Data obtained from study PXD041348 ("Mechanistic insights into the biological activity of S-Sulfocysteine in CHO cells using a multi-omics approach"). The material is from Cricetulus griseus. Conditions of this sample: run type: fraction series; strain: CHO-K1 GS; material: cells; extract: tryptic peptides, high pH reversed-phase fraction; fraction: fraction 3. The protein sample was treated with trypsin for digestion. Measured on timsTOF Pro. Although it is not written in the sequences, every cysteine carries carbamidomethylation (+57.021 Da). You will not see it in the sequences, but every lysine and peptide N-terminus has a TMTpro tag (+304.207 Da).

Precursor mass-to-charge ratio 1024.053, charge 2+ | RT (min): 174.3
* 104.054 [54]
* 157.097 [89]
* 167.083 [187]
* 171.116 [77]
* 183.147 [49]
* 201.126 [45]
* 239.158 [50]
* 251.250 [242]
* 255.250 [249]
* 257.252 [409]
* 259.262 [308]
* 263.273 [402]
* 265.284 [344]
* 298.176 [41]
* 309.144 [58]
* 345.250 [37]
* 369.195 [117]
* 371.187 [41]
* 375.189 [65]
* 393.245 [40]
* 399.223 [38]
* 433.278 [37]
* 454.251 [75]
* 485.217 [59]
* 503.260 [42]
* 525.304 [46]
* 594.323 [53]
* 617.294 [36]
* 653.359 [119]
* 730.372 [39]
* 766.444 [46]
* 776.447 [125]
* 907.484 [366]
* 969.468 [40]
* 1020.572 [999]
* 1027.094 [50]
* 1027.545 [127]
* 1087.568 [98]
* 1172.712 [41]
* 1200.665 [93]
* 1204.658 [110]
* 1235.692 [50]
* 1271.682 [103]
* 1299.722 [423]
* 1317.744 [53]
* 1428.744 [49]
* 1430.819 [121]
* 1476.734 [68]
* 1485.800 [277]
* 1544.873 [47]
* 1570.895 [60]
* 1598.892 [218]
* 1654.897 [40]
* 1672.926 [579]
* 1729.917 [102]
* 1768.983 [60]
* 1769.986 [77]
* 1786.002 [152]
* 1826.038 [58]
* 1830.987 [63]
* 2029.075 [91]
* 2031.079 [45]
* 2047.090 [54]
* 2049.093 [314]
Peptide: QLTEMLPSILNQLGAD
Assignment confidence: 99%
Residues the ladder does not order: L2-E4, P7-S8, G14-D16
Fragment assignments: {"b6": 1020.57, "b12": 1672.93, "b9-H2O": 1299.72, "b5": 907.48, "b13": 1786.00, "y10": 1027.55, "b4": 776.45, "b10": 1430.82, "PSILNQ internal": 653.36, "b8": 1204.66, "y12": 1271.68, "b13-NH3 M+1": 1769.99, "y4": 375.19, "b13-NH3": 1768.98, "Imm-M": 104.05, "b9": 1317.74, "b11": 1544.87, "PSILN internal": 525.30, "LPS internal": 298.18, "b12-H2O": 1654.90, "y7": 730.37, "b1": 433.28, "y6": 617.29}